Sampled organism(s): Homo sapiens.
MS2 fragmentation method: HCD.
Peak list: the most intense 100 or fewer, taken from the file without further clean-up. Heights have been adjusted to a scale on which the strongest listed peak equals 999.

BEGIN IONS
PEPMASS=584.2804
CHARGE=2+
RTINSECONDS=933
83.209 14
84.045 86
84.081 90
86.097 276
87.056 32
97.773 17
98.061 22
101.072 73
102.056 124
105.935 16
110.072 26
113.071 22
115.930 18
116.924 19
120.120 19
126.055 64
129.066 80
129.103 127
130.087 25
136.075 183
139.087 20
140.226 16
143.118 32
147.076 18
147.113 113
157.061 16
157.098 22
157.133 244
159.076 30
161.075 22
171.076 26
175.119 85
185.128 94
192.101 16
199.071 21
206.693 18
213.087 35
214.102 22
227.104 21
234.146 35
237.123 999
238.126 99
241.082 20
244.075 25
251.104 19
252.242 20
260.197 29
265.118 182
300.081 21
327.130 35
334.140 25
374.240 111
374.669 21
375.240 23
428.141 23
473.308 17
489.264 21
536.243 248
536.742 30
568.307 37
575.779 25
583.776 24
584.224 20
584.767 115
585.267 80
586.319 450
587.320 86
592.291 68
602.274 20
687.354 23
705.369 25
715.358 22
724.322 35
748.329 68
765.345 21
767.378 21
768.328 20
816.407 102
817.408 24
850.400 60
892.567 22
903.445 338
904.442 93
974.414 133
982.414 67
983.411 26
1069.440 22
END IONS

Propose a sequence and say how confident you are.
* TYSTEPN(+0.98)NLK (98%)

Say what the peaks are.
imm(E-H2O) 84.045 | imm(K-NH3) 84.081 | imm(L/I) 86.097 | imm(N) 87.056 | imm(E) 102.056 | y1-H2O 129.103 | y1-NH3 130.087 | imm(Y) 136.075 | y1 147.113 | int PN(+0.98) 213.087 | int EP 227.104 | a2 237.123 | a2 M+1 238.126 | int YS 251.104 | y2 260.197 | b2 265.118 | int PN(+0.98)N 327.130 | b3-H2O 334.140 | y3 374.240 | y3 M+1 375.240 | y4 489.264 | y5 586.319 | y5 M+1 587.320 | y6 715.358 | y7 816.407 | y7 M+1 817.408 | y8 903.445 | y8 M+1 904.442

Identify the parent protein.
Large ribosomal subunit protein eL28 (RPL28, P46779), residues 24 to 33.

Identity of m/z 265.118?
The m/z 265.118 peak is b2, meaning the first 2 residues (TY), charge 1+.

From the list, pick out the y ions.
y1, y2, y3, y4, y5, y6, y7 and y8.